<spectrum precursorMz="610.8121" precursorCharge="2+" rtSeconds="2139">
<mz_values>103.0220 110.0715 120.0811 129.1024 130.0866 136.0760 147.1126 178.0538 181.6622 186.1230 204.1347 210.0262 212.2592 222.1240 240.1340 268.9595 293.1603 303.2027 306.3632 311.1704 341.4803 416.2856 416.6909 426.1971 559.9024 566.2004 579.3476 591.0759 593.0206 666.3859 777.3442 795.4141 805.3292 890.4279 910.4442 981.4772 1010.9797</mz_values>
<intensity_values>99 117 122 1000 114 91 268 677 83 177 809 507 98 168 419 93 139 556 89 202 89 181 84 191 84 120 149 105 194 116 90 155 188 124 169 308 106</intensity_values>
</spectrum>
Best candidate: (-17.03)-QKADESYIVGK
Estimated confidence: tentative, 50%
Other possibilities: (-17.03)-QKADESYLVGK (tentative, 50%)
Leucine and isoleucine cannot be told apart here.
Neutral mass: 1219.610 Da
Peak assignments for the leading candidate:
129.10 y(1)-H2O
130.09 y(1)-NH3
136.08 imm. Y
147.11 y(1)
186.12 y(2)-H2O
204.13 y(2)
222.12 b(2)-H2O
240.13 b(2)
293.16 b(3)-H2O
303.20 y(3)
311.17 b(3)
416.29 y(4)
426.20 b(4)
579.35 y(5)
666.39 y(6)
777.34 a(7)
795.41 y(7)
805.33 b(7)
910.44 y(8)
981.48 y(9)

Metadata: The digestion used trypsin. Peptides were fragmented with HCD and the spectra were recorded on Q Exactive.